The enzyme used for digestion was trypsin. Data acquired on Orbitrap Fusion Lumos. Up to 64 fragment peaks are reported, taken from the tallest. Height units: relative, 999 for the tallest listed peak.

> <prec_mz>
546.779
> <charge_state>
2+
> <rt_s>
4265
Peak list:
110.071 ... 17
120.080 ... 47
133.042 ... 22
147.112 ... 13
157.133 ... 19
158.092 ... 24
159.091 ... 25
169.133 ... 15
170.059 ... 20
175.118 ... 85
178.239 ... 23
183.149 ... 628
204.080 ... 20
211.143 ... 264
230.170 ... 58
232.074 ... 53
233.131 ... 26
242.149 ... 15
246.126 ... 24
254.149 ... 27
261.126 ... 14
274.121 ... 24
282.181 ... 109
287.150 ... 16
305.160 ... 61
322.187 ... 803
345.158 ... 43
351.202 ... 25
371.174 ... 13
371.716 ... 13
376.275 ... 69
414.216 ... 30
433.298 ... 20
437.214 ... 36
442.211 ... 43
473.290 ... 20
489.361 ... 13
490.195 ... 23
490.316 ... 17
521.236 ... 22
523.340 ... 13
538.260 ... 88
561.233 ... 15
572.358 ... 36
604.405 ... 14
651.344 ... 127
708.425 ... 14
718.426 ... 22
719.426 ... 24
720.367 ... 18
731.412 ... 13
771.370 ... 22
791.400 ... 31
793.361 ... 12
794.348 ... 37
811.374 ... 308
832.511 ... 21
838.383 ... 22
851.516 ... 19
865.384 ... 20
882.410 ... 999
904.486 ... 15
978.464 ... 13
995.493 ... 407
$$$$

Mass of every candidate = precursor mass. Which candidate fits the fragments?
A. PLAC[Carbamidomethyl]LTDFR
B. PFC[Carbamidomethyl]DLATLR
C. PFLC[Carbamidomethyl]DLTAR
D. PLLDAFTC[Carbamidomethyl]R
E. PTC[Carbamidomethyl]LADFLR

The answer is A, PLAC[Carbamidomethyl]LTDFR.

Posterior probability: 99%
What each peak is: imm(F) (120.080), imm(C(cam)) (133.042), y(1)-17 (158.092), y(1) (175.118), a(2) (183.149), AC[Carbamidomethyl]-28 internal (204.080), b(2) (211.143), AC[Carbamidomethyl] internal (232.074), C[Carbamidomethyl]L-28 internal (246.126), C[Carbamidomethyl]L internal (274.121), b(3) (282.181), y(2)-17 (305.160), y(2) (322.187), LAC[Carbamidomethyl] internal (345.158), a(4) (414.216), y(3) (437.214), b(4) (442.211), C[Carbamidomethyl]LTD internal (490.195), y(4)-17 (521.236), y(4) (538.260), y(5) (651.344), b(7) (771.370), y(6)-18 (793.361), y(6)-17 (794.348), y(6) (811.374), y(7)-17 (865.384), y(7) (882.410), y(8)-17 (978.464), y(8) (995.493)